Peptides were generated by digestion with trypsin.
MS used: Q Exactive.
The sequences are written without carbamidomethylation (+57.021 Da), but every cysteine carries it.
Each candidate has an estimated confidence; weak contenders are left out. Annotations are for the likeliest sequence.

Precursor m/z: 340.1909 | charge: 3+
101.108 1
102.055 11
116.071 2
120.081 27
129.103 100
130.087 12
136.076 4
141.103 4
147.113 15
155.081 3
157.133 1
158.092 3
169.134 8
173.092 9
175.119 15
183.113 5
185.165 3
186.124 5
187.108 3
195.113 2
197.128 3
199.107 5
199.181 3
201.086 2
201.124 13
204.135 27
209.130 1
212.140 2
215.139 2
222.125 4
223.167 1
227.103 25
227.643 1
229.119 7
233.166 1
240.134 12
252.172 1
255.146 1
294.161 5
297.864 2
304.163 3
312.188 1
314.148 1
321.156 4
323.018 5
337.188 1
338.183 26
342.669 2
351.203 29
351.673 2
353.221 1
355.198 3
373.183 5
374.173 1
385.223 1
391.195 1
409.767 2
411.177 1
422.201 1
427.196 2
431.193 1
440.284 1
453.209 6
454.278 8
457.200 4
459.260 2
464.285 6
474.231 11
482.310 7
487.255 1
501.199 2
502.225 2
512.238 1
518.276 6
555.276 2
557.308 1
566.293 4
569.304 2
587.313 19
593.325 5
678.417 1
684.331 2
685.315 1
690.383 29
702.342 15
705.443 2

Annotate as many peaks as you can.
129.103: y1-H2O
351.203: y3
690.383: y6
204.135: y2
120.081: immonium F
147.113: y1
130.087: y1-NH3
102.055: immonium E
173.092: a2
464.285: y4
186.124: y2-H2O
593.325: y5
187.108: y2-NH3
355.198: int EKP
555.276: b5
201.086: b2
337.188: int EKP-H2O
101.108: immonium K
487.255: int PEIF

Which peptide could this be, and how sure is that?
AEKPEIFGK
Probability correct: 99%

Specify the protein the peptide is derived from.
Elongation factor Ts (tsf, S6A8Y3, Treponema pedis), residues 160 to 168.

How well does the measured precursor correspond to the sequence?
We calculate m/z 340.1904, so the error is +1.3 ppm.